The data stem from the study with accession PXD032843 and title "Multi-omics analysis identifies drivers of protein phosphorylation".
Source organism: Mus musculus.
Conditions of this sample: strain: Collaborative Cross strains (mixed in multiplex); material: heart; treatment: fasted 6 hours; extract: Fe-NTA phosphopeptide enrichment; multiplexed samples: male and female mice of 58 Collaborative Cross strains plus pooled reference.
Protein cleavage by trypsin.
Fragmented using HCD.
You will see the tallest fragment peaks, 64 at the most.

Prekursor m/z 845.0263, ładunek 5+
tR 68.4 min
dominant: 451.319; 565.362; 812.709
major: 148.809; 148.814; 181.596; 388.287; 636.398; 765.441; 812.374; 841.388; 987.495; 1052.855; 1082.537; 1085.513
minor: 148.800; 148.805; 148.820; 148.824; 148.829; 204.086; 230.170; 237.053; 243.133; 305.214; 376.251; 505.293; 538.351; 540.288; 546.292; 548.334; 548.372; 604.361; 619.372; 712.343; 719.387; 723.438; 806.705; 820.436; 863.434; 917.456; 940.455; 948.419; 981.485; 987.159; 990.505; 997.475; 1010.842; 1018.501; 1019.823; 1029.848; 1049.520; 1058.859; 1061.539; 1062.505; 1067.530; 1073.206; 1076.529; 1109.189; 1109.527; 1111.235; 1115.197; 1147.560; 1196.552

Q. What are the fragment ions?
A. {"565.362": "y2", "451.319": "y1", "636.398": "y3", "765.441": "y4", "990.505": "b13-H3PO4^2", "305.214": "whole tag", "719.387": "b4", "1115.197": "b26^3", "604.361": "b3", "505.293": "b2", "1196.552": "b16^2", "376.251": "b1", "820.436": "b5", "917.456": "b11^2", "619.372": "y3-NH3", "1019.823": "b22^3", "548.334": "y2-NH3", "1062.505": "b24^3", "981.485": "b21^3", "1018.501": "b7-H3PO4", "1147.560": "b16-H3PO4^2"}

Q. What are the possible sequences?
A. [+304.2071]-AEVDTES[+79.9663]GEK[+304.2071]VEDQGEPRPSLDAGSAIEANK[+304.2071] (confidence 90%); [+304.2071]-AEVDT[+79.9663]ESGEK[+304.2071]VEDQGEPRPSLDAGSAIEANK[+304.2071] (confidence 5%)
Localization is not certain.

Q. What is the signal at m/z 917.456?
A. m/z 917.456 is labelled b11^2, which refers to the first 11 residues (AEVDTESGEKV), charge 2+.

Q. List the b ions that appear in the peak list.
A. b1, b2, b3, b4, b5, b11, b16, b21, b22, b24 and b26.

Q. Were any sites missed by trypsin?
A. 1 skipped, after K10.